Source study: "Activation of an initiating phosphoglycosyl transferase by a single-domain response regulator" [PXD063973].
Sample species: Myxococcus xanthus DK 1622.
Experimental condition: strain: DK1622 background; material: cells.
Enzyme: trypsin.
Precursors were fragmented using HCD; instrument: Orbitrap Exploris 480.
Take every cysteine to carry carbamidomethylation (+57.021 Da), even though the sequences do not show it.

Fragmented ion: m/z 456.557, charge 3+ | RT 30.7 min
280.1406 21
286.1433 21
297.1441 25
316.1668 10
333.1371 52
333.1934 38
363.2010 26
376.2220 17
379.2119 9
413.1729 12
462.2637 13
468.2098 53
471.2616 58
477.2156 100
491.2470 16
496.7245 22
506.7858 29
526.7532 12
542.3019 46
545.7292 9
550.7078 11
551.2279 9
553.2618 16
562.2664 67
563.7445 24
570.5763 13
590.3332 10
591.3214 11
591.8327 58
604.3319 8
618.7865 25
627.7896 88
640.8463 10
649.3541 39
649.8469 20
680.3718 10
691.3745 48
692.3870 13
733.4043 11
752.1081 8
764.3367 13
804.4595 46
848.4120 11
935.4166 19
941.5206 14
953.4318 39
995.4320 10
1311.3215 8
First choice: LMAVPDVLDAASK with a calcium ion in place of two protons (+37.947 Da); the site is not settled [0.90]
Organism: Myxococcus xanthus
Precursor neutral mass: 1366.649 Da
Assignments:
b3: 316.1668
y4: 376.2220
y9-H2O 2+: 468.2098
y9 2+: 477.2156
y5: 491.2470
y10 2+: 526.7532
y11-H2O 2+: 553.2618
y11 2+: 562.2664
y6: 604.3319
y12-H2O 2+: 618.7865
y12 2+: 627.7896
b7: 764.3367
y9-H2O: 935.4166
y9: 953.4318